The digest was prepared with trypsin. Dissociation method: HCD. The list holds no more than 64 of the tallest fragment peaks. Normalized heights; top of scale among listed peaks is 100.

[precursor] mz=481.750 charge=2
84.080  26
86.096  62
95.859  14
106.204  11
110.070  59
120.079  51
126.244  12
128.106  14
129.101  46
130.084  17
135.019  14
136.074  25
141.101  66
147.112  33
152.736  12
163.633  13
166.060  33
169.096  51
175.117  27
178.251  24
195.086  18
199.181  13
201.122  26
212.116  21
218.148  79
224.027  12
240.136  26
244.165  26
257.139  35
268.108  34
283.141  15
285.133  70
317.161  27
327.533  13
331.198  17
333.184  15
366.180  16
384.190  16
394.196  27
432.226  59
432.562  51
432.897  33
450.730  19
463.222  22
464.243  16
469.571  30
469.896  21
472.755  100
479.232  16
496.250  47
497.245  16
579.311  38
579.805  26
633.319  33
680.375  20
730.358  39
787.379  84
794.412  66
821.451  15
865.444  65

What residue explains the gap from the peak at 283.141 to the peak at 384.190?
Measured gap 101.049 versus residue mass 101.048: a match to threonine (T).

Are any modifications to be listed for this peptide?
None.

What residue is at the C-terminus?
Lysine, K.

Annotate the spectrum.
147.11 (y1 +K) | 218.15 (y2 +A) | 579.31 (y5 +VFD) | 680.38 (y6 +T) | 794.41 (y7 +N) | 865.44 (y8 +A) | 169.10 (b2 +PA) | 283.14 (b3 +N) | 384.19 (b4 +T) | 129.10 (y1-18) | 130.08 (y1-17) | 201.12 (y2-17) | 463.22 (y4-17) | 366.18 (b4-18) | 141.10 (a2) | 84.08 (imm K-17) | 120.08 (imm F)

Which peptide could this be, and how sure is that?
PANTVFDAK
Confidence: firm

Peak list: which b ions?
b2, b3 and b4.

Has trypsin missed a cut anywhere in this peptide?
There are none.

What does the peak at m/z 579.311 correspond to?
m/z 579.311 represents y5, namely the last 5 residues (VFDAK), charge 1+.

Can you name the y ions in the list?
y1, y2, y5, y6, y7 and y8.